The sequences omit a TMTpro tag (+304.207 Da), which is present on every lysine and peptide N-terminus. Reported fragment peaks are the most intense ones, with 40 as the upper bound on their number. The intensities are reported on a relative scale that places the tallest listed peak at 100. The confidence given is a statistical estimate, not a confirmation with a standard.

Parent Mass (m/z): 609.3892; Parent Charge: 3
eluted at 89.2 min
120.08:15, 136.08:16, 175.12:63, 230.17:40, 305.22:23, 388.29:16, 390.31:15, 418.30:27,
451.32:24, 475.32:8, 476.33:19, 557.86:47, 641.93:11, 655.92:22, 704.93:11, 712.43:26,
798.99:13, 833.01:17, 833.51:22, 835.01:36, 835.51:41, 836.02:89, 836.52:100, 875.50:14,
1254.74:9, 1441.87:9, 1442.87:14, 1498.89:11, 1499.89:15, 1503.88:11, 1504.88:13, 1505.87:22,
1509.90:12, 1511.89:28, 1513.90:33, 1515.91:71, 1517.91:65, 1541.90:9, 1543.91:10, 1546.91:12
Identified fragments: y1 +R (175.12), y6 (712.43), y7 +Y (875.50), y9 2+ +TK (704.93), b1 +I (418.30), b3 2+ +TK (476.33), b4 2+ +Y (557.86), b6 2+ +PV (655.92), a1 (390.31), imm Y (136.08), tag ion (305.22)
Possible identities:
* ITKYPVLVER (98%)
PTMs: only the fixed ones; Formula: C73[13C]14H146N16[15N]4O21; Intensity explained: 27%

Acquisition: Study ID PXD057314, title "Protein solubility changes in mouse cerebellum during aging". Derived from Mus musculus. Conditions of this sample: run type: fraction series; material: cerebellum; fraction: 30. Protein cleavage by trypsin. Spectra from Orbitrap Exploris 480, fragmentation method HCD.